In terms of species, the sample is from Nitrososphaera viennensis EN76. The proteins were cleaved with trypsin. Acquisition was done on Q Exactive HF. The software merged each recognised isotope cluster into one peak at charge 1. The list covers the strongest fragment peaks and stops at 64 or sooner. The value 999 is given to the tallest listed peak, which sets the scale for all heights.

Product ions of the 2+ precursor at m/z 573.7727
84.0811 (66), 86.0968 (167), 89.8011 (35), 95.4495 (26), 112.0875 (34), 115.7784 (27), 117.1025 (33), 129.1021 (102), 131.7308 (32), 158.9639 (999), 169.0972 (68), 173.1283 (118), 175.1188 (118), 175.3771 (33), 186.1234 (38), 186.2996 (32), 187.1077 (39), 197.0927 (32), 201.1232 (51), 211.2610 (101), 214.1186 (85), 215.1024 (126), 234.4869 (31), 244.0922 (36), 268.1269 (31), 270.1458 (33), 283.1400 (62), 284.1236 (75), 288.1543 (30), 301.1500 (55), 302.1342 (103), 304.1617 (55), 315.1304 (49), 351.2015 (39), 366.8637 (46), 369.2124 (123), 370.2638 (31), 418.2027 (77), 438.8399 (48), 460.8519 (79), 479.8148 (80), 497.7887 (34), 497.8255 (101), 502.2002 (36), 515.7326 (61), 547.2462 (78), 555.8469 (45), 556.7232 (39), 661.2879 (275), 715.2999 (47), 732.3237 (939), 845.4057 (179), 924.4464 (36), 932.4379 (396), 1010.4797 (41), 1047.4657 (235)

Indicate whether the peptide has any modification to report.
Modified: yes (deamidation on N2).

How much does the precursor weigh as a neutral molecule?
Neutral mass: 1145.531 Da; formula: (m/z − 1.00728) × 2.

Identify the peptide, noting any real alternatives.
1. VN[+0.9840]SIANENER	0.99

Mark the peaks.
732.3237 = y6; 932.4379 = y8; 661.2879 = y5; 1047.4657 = y9; 845.4057 = y7; 86.0968 = immonium L/I; 215.1024 = b2; 175.1188 = y1; 173.1283 = internal SI-CO; 302.1342 = b3; 547.2462 = y4; 418.2027 = y3; 284.1236 = b3-H2O; 304.1617 = y2; 201.1232 = internal SI; 315.1304 = internal ANE; 715.2999 = y6-NH3; 187.1077 = a2; 244.0922 = internal NE; 112.0875 = immonium R-NH3; 197.0927 = b2-H2O

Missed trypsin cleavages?
None present.